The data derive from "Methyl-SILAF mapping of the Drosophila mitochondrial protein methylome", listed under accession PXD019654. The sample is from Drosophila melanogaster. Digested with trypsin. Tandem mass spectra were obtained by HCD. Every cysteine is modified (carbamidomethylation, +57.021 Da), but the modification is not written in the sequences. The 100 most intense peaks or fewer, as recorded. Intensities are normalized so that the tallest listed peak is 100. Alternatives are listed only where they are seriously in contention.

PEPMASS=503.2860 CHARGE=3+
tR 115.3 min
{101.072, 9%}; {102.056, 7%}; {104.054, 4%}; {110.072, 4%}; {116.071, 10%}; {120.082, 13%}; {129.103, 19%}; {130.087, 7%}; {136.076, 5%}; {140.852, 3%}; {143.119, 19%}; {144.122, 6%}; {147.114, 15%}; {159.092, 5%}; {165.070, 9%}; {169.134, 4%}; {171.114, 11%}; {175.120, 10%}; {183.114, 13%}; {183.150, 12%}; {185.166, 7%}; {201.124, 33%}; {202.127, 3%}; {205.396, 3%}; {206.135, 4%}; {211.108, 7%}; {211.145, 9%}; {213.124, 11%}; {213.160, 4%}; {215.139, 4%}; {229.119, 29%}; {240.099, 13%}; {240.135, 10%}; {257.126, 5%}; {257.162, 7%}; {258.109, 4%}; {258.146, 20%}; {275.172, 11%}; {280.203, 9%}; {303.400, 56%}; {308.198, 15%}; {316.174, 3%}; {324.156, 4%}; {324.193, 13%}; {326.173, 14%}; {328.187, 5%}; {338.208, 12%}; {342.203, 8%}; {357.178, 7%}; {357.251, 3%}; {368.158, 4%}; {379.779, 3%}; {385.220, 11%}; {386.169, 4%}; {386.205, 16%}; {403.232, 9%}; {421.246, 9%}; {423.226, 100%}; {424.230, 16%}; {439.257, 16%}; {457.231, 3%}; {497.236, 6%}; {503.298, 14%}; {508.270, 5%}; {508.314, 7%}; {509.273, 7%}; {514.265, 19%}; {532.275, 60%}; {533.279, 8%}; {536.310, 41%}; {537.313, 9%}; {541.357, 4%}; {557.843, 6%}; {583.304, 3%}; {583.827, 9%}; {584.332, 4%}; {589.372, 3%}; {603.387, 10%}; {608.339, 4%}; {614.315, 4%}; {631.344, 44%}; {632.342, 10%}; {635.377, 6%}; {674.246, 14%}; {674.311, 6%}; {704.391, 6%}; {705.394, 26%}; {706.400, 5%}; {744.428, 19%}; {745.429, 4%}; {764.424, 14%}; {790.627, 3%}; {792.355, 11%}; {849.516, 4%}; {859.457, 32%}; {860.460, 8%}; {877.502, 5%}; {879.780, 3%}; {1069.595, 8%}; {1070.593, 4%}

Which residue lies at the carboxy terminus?
It is lysine (K).

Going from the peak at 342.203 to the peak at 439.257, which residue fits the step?
The spacing comes out at 97.054. That corresponds to proline (P), residue mass 97.053.

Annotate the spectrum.
101.072: Imm-Q; 102.056: a1; 129.103: y1-H2O; 130.087: y1-NH3; 147.114: y1; 183.150: int LP-CO; 185.166: int VL-CO; 201.124: a2; 202.127: a2 iso1; 211.108: b2-H2O; 211.145: int LP; 213.160: int VL; 229.119: b2; 240.099: int EQ-H2O; 257.126: int QQ; 257.162: y2-H2O; 258.109: int EQ; 258.146: y2-NH3; 275.172: y2; 308.198: int LPP; 316.174: y5²⁺; 324.193: b3-H2O; 326.173: int PID; 328.187: int DLV; 342.203: b3; 357.178: int VEQ; 368.158: int EQQ-H2O; 385.220: y3-H2O; 386.169: int EQQ; 386.205: y3-NH3; 403.232: y3; 421.246: b4-H2O; 423.226: int PPID; 424.230: int PPID iso1; 439.257: b4; 457.231: int DLVE; 508.314: a5; 514.265: y4-H2O; 532.275: y4; 533.279: y4 iso1; 536.310: b5; 537.313: b5 iso1; 583.827: y10²⁺; 584.332: y10²⁺ iso1; 614.315: y5-NH3; 631.344: y5; 632.342: y5 iso1; 635.377: int PPIDLV; 744.428: y6; 745.429: y6 iso1; 764.424: b7; 849.516: a8; 859.457: y7; 860.460: y7 iso1; 877.502: b8; 1069.595: y9; 1070.593: y9 iso1

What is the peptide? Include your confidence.
EVLPPIDLVEQQK
How sure: 99%

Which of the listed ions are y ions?
y1, y2, y3, y4, y5, y6, y7, y9 and y10.

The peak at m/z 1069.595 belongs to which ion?
m/z 1069.595 is assigned as y9, that is, the last 9 residues (PIDLVEQQK), charge 1+.

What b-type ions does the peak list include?
b2, b3, b4, b5, b7 and b8.

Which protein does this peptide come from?
NADH dehydrogenase [ubiquinone] 1 alpha subcomplex subunit 7 (ND-B14.5A, Q8SYB3), residues 65 to 77.